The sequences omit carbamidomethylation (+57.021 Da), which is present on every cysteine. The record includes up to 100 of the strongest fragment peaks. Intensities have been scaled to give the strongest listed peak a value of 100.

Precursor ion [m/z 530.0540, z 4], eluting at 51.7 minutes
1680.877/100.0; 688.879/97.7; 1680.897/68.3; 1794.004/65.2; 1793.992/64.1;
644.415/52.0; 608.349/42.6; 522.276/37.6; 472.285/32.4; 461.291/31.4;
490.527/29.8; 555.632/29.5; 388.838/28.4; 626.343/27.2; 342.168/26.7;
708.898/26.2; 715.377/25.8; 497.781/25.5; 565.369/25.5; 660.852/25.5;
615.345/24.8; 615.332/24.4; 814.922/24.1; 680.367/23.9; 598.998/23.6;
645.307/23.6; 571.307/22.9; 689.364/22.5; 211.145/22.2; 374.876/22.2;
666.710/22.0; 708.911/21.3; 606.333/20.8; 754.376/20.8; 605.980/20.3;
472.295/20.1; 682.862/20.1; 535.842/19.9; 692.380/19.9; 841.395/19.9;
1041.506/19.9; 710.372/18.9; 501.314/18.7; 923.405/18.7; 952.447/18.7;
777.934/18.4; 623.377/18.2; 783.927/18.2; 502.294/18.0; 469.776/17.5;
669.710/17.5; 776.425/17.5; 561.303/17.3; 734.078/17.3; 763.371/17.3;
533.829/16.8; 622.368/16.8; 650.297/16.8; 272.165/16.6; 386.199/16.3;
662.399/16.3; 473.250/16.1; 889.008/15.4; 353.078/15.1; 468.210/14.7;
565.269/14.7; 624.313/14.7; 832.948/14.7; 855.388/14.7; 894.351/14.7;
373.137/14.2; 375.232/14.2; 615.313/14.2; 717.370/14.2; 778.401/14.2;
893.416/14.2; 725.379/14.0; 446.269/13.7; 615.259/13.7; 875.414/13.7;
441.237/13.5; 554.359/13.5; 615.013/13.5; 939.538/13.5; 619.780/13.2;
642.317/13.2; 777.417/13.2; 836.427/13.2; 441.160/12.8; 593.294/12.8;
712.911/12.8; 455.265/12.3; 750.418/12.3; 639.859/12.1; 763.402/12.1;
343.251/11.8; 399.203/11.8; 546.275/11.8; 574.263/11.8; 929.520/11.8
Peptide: IPIIQEEVEKFFGKKPSK
Confidence: good
PTMs: none
Calculated mass: 2116.1932 Da
Share of listed intensity explained: 12%
Backbone bonds with an ion: 7 of 17
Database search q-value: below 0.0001
Species: Chryseobacterium nematophagum
Residues whose order the peaks leave open: I1-P2, E6-E9, G13-K18
Peak annotations: b2+ at 211.15; y8++ at 469.78; y9++ at 533.83; b5+ at 565.37; y6+ at 644.42; y14+ at 1680.90; y15+ at 1793.99

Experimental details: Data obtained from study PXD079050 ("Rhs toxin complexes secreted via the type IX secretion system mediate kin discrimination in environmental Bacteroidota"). Material from Chryseobacterium nematophagum was analysed. Sample conditions: material: culture supernatant (secreted proteins); time: overnight culture; extract: TCA precipitation. Cleaved with trypsin. What were the spectra measured on? timsTOF HT.